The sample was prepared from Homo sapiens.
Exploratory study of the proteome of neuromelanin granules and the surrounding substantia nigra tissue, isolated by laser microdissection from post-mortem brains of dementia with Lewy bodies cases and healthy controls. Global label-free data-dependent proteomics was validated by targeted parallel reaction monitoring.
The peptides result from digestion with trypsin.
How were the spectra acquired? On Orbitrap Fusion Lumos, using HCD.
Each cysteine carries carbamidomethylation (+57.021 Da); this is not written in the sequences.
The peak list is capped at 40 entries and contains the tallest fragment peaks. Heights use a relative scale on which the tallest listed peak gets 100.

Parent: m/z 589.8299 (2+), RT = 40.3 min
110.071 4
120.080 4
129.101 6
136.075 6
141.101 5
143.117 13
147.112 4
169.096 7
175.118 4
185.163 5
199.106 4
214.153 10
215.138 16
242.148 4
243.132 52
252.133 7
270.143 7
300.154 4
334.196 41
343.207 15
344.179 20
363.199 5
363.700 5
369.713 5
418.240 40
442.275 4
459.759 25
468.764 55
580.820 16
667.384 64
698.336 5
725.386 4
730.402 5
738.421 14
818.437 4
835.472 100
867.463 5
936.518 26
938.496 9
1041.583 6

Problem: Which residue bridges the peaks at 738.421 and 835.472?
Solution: With a residue mass of 97.053, proline (P) matches the gap of 97.051.

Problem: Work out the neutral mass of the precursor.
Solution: M = (m/z − 1.00728) × 2 = 1177.645 Da.

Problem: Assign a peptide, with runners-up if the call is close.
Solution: LETPAPQVPAR - confident

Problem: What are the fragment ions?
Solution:
| m/z | ion |
|---|---|
| 141.101 | int(PA-28) |
| 169.096 | int(PA) |
| 175.118 | y1 |
| 199.106 | int(TP) |
| 215.138 | a2 |
| 243.132 | b2 |
| 252.133 | int(TPA-18) |
| 270.143 | int(TPA) |
| 334.196 | y6^2+ |
| 343.207 | y3 |
| 344.179 | b3 |
| 369.713 | y7^2+ |
| 418.240 | y8^2+ |
| 442.275 | y4 |
| 459.759 | y9-18^2+ |
| 468.764 | y9^2+ |
| 580.820 | precursor-18^2+ |
| 667.384 | y6 |
| 738.421 | y7 |
| 818.437 | b8-18 |
| 835.472 | y8 |
| 936.518 | y9 |

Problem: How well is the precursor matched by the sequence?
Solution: The error is -0.2 ppm relative to the theoretical m/z of 589.8300.

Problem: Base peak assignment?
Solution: The ion y8 gives the peak at m/z 835.472; it corresponds to the last 8 residues (PAPQVPAR), charge 1+.

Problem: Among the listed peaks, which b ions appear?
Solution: b2 and b3.